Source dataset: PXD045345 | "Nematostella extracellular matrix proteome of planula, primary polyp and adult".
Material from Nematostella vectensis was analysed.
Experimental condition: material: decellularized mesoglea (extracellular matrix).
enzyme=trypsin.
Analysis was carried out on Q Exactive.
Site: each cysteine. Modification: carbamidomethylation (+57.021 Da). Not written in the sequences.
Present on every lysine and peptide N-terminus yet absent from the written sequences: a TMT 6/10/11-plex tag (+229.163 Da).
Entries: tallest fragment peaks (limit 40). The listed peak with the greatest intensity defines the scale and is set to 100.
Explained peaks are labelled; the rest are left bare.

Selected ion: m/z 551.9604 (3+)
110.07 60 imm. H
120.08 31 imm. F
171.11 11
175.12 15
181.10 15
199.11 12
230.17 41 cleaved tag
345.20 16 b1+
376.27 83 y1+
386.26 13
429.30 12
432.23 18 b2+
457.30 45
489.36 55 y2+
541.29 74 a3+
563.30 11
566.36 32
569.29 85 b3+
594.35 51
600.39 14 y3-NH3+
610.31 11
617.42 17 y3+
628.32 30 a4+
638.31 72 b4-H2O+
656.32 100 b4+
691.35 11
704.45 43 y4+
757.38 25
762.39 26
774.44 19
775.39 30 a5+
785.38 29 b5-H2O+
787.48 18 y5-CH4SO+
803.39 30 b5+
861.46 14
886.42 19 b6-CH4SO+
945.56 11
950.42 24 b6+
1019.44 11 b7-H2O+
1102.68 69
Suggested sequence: DSHSFM[Oxidation]SQIK
Posterior probability: 99%
Close rivals: nothing close
Share of listed intensity explained: 69%
Cleavages seen: 9 of 9